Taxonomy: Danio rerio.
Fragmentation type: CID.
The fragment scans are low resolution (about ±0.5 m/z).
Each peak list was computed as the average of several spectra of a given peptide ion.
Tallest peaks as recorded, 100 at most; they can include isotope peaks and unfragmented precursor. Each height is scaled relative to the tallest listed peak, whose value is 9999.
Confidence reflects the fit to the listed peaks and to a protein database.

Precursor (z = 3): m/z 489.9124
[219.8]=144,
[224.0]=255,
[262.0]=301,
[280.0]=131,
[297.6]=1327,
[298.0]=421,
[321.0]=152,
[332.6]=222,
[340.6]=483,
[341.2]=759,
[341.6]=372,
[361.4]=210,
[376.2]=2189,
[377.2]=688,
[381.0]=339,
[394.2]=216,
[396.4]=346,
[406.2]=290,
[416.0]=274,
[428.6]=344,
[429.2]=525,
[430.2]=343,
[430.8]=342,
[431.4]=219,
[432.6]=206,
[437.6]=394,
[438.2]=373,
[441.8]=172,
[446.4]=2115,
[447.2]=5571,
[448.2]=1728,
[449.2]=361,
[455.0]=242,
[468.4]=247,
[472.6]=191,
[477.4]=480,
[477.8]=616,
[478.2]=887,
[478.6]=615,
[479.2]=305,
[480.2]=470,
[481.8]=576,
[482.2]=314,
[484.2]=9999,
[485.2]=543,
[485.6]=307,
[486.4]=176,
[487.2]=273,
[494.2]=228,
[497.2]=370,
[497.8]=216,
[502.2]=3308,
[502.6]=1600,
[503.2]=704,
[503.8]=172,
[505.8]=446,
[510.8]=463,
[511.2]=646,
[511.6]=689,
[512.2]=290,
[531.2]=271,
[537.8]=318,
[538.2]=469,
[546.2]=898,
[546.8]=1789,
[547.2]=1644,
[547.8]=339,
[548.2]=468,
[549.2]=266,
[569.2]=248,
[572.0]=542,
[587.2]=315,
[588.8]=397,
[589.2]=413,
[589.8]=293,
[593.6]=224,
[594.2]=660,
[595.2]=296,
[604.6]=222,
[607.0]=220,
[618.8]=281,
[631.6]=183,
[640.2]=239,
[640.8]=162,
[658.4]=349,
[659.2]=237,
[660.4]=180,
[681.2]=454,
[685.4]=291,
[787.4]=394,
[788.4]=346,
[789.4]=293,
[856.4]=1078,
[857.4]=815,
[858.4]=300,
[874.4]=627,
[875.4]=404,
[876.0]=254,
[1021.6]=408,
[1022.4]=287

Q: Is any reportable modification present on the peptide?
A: No, nothing to report.

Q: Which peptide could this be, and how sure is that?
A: FPQLTAESFANSR (near certain)

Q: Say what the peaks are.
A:
297.6  y5²⁺
376.2  y3
377.2  y3+i
447.2  y4
448.2  y4+i
484.2  prec-H2O³⁺
502.2  b9-H2O²⁺
546.8  b10²⁺
587.2  b5
594.2  y5
595.2  y5+i
658.4  b6
787.4  b7
856.4  b8-H2O
874.4  b8
875.4  b8+i
1021.6  b9
1022.4  b9+i